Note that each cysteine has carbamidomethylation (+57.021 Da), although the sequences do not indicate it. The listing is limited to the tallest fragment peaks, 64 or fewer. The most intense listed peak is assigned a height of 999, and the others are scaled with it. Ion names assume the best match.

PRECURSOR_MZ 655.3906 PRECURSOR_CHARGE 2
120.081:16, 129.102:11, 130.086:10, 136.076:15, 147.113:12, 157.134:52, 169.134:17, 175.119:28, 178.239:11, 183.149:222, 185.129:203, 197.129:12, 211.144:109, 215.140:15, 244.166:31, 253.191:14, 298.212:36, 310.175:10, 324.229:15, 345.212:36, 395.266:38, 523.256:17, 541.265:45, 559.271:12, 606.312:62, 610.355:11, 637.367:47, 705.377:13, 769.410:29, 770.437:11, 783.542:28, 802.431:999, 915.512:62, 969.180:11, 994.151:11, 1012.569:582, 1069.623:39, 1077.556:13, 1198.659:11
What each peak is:
ion	m/z
y1 +K	147.113
y2 +P	244.166
y3 +T	345.212
y6 +SSS	606.312
y7 +V	705.377
y8 +P	802.431
y9 +I	915.512
y10 +P	1012.569
b2 +LA	185.129
b3 +L	298.212
b4 +P	395.266
y1-H2O	129.102
y1-NH3	130.086
a2	157.134
int. PV-CO	169.134
int. LP-CO	183.149
int. PV	197.129
int. LP	211.144
int. LPI	324.229
int. PVSSST	559.271
Best match: LALPIPVSSSTPK
Certainty: 99%
PTMs: none
Formula: C60H104N14O18
Intensity explained: 87%
Bond coverage: 9 of 12
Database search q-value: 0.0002
Species: Trichoplusia ni
Order taken from the database: L1-A2

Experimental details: The study's record names Spodoptera frugiperda and Trichoplusia ni. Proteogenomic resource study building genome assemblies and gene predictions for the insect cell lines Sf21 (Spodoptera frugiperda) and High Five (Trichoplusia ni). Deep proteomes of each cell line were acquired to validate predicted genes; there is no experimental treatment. The sample: strain: High Five; material: cells; extract: tryptic peptides, high pH reversed-phase prefractionated; method: MaxQuant Andromeda peak list, HCD FTMS. Protease used: trypsin. Fragment peaks have been charge-reduced to 1+ wherever their charge could be determined.